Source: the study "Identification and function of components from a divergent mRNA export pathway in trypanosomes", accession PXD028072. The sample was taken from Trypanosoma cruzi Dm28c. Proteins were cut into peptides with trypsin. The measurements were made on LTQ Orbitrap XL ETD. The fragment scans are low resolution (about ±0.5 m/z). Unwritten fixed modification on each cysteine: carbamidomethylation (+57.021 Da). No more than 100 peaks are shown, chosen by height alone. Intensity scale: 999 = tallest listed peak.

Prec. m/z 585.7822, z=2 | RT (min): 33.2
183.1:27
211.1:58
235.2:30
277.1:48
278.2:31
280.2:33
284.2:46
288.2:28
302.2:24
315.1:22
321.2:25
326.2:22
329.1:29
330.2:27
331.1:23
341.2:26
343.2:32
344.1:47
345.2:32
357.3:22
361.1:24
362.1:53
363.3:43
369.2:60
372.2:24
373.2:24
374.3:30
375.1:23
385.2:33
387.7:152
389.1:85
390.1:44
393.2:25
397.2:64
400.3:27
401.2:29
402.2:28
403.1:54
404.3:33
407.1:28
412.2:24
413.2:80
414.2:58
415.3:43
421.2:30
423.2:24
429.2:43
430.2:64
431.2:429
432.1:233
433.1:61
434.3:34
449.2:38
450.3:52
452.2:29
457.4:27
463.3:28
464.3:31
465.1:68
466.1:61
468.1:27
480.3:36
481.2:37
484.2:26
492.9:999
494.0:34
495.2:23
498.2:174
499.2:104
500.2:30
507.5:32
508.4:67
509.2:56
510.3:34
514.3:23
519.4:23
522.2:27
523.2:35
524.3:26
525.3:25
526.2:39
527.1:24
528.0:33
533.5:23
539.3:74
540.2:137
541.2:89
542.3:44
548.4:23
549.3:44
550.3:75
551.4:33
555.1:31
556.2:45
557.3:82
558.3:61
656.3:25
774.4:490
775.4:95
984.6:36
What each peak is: y3 +MDR at 421.2 | y7 at 774.4 | y7 2+ at 387.7 | y9 2+ +PL at 492.9 | y10 2+ +E at 557.3 | b3 +GEP at 284.2 | b4 +L at 397.2 | a4 at 369.2 | y7 M+1 at 775.4
Leading candidate: GEPLPANAMDR
Probability: 95%
Modified residues: none | Molecular formula: C48H79N15O17S | Explained intensity: 32% | Bonds covered: 5 of 10 | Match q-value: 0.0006 | Measured neutral mass: 1169.550 Da